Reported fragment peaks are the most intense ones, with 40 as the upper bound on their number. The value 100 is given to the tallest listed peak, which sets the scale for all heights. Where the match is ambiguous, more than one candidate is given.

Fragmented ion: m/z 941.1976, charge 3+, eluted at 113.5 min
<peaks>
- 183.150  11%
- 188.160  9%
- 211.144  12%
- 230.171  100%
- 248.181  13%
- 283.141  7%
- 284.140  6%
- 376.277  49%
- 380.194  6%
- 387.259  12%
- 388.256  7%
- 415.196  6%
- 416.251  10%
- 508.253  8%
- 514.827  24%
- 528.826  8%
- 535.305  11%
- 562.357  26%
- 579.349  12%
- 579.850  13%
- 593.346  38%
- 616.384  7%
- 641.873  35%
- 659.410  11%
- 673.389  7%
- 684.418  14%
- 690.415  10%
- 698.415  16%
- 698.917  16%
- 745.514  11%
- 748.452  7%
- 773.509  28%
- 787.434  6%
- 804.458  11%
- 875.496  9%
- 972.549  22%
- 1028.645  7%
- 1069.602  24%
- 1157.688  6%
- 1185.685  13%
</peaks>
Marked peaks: 376.277 [y1 +K(tmt)], 562.357 [y2 +W], 690.415 [y3 +Q], 804.458 [y4 +N], 875.496 [y5 +A], 972.549 [y6 +P], 1069.602 [y7 +P], 535.305 [y7^2], 416.251 [b1 +(tmt)-W], 773.509 [b2 +K(tmt)], 387.259 [b2^2], 528.826 [b4^2 +PW], 1185.685 [b5 +E], 593.346 [b5^2], 641.873 [b6^2 +P], 698.415 [b7^2 +L], 673.389 [y3-NH3], 787.434 [y4-NH3], 388.256 [a1], 745.514 [a2], 1157.688 [a5], 183.150 [int. PL-CO], 211.144 [int. PL], 283.141 [int. PAN], 284.140 [int. PW], 380.194 [int. PPAN], 508.253 [int. PPANQ], 230.171 [tag ion], 698.917 [b7^2+i]
First choice: (tmt)-WK(tmt)PWEPLVEEPPANQWK(tmt)
Probability correct: 0.99
Modifications: a TMT 6/10/11-plex tag on the N-terminus, a TMT 6/10/11-plex tag on K2 and a TMT 6/10/11-plex tag on K17 | Mass error: +4.9 ppm | Cleavages seen: 13 of 16 | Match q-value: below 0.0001 | Protein: NADH dehydrogenase [ubiquinone] 1 alpha subcomplex subunit 5 (Ndufa5, Q9CPP6) | Taxon: Mus musculus | Observed mass: 2820.571 Da | Residues the ladder does not order: P3-W4, V8-E10

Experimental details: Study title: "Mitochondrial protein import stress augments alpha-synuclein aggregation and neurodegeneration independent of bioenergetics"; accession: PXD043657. Species sampled: Mus musculus. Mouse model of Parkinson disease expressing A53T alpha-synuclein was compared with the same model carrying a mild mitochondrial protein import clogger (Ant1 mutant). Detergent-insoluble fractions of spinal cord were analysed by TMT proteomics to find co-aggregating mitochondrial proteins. Recorded for this sample: material: spinal cord, Triton X-100 insoluble fraction; extract: 0.5% Triton X-100 insoluble fraction. Proteolysis: trypsin. The measurements were made on Orbitrap Fusion Lumos.